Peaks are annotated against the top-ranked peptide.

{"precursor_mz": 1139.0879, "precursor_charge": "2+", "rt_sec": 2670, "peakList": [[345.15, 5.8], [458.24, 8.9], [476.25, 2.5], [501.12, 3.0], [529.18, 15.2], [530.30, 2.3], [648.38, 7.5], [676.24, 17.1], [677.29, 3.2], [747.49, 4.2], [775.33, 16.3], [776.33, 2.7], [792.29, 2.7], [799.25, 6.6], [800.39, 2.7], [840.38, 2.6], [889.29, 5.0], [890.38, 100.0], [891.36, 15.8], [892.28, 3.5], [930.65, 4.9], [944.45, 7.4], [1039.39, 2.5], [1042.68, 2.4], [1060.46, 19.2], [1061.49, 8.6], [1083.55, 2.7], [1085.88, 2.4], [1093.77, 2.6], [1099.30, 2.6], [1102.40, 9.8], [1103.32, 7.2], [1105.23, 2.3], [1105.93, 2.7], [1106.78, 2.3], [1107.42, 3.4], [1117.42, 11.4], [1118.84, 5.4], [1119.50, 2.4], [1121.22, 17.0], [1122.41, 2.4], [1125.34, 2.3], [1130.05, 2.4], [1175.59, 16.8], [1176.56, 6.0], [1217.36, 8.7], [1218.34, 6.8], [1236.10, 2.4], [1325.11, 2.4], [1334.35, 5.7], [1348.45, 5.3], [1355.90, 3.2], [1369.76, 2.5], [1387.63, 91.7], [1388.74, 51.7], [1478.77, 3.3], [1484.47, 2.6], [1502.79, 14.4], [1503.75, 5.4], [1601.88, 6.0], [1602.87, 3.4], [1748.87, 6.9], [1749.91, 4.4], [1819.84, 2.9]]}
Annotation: 476.25 -> y4, 799.25 -> y7 +PLL, 1060.46 -> y9 +C(cam)T, 1175.59 -> y10 +D, 1387.63 -> y12 +PD, 1502.79 -> y13 +D, 1601.88 -> y14 +V, 1748.87 -> y15 +F, 1819.84 -> y16 +A, 345.15 -> b1 +(tmt)-D, 458.24 -> b2 +L, 529.18 -> b3 +A, 676.24 -> b4 +F, 775.33 -> b5 +V, 890.38 -> b6 +D, 1102.40 -> b8 +PD, 1217.36 -> b9 +D, 1484.47 -> y13-H2O, 501.12 -> a3, 648.38 -> a4, 747.49 -> a5, 1130.05 -> prec-H2O 2+, 530.30 -> b3 13C, 677.29 -> b4 13C, 776.33 -> b5 13C, 800.39 -> y7 13C, 891.36 -> b6 13C, 1061.49 -> y9 13C, 1103.32 -> b8 13C, 1176.56 -> y10 13C, 1218.34 -> b9 13C, 1388.74 -> y12 13C, 1503.75 -> y13 13C, 1602.87 -> y14 13C, 1749.91 -> y15 13C
Putative peptide: (tmt)-DLAFVDPDDC(cam)TPLLTVTR (confident)
Modifications: a TMT 6/10/11-plex tag on the N-terminus and carbamidomethylation on C10; Chemical formula: C97[13C]4H162N23[15N]O33S; Monoisotopic mass: 2276.1561 Da; Mass error: +2.2 ppm; Cleavages seen: 10 of 17; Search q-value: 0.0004; Protein match: Metal transporter CNNM1 (CNNM1, Q9NRU3); Organism: Homo sapiens

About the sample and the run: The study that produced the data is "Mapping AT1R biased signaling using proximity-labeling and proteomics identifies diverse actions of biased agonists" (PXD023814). The sample analysed here came from Homo sapiens. Digestion of the proteins employed trypsin. Which fragmentation method? CID. Fragments were measured at unit resolution, so match them within 0.5 m/z.